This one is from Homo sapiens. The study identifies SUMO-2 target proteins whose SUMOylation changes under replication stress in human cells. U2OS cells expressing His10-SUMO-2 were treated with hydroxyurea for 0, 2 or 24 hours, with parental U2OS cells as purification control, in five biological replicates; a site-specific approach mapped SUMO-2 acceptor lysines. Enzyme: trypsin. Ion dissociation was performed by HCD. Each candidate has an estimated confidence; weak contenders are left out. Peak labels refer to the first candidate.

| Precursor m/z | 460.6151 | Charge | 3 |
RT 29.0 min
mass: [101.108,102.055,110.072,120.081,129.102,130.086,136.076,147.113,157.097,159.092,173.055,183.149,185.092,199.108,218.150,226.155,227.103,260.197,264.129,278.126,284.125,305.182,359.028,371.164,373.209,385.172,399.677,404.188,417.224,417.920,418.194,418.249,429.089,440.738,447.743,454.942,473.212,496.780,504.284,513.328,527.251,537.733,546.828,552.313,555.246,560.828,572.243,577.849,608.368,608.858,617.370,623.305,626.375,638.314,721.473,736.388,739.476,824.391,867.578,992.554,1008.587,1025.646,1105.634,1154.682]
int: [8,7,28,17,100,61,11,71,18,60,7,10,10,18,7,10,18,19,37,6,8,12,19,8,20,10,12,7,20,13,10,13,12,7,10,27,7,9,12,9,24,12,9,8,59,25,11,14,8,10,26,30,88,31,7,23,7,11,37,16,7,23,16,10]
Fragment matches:
ion	m/z
y1 +K	147.113
y2 +L	260.197
y7	867.578
y9 +GT	1025.646
y9^2	513.328
y10 +E	1154.682
y10^2	577.849
y11^2 +P	626.375
y11^3	417.920
b2 +KP	226.155
b8^2	447.743
b9^2 +I	504.284
b10^2 +L	560.828
b11^2 +L	617.370
y1-H2O	129.102
y1-NH3	130.086
b10-NH3^2	552.313
b11-H2O^2	608.368
b11-NH3^2	608.858
a1	101.108
parent-NH3^3	454.942
PEG internal	284.125
PEGT internal	385.172
PQRILL internal	721.473
imm E	102.055
Top candidate: KPEGTPQRILLK, probable, 90%
Modified residues: none
Elemental formula: C62H110N18O17
Calculated monoisotopic mass: 1378.8296 Da
Precursor error: -4.5 ppm
Share of listed intensity explained: 48%
Protein match: Zinc finger protein 518A (ZNF518A, Q6AHZ1)
Position in protein: 1135-1146
Taxon: Homo sapiens
Neutral mass: 1378.823 Da
Order taken from the database: G4-T5, P6-R8